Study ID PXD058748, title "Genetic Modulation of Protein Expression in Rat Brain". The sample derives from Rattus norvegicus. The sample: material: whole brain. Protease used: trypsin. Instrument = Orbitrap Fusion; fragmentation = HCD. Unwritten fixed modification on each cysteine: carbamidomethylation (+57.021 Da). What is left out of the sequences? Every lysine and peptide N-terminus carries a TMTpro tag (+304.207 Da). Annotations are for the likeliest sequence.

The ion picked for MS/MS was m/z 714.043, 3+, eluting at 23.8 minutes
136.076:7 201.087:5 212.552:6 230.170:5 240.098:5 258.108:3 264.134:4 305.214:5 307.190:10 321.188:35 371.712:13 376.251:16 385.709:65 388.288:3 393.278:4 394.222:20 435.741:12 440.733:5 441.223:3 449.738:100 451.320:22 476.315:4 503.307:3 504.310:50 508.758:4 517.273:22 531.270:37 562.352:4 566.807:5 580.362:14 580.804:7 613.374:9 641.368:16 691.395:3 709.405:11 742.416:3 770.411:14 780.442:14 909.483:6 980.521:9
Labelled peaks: 451.32 = y(1) +K, 580.36 = y(2) +E, 709.41 = y(3) +E, 780.44 = y(4) +A, 909.48 = y(5) +E, 980.52 = y(6) +A, 376.25 = b(1) +A, 504.31 = b(2) +Q, 641.37 = b(3) +H, 321.19 = b(3)(2+), 770.41 = b(4) +E, 385.71 = b(4)(2+), 449.74 = b(5)(2+) +Q, 531.27 = b(6)(2+) +Y, 580.80 = b(7)(2+) +V, 562.35 = y(2)-18, 691.40 = y(3)-18, 440.73 = b(5)-18(2+), 441.22 = b(5)-17(2+), 476.32 = a(2), 613.37 = a(3), 742.42 = a(4), 201.09 = int AE, 240.10 = int EQ-18, 258.11 = int EQ, 136.08 = imm. Y, 305.21 = tag ion
Peptide: AQHEQYVAEAEEK 0.99
Matched intensity: 81% | Protein match: CAP-Gly domain-containing linker protein 2 (Clip2, O55156)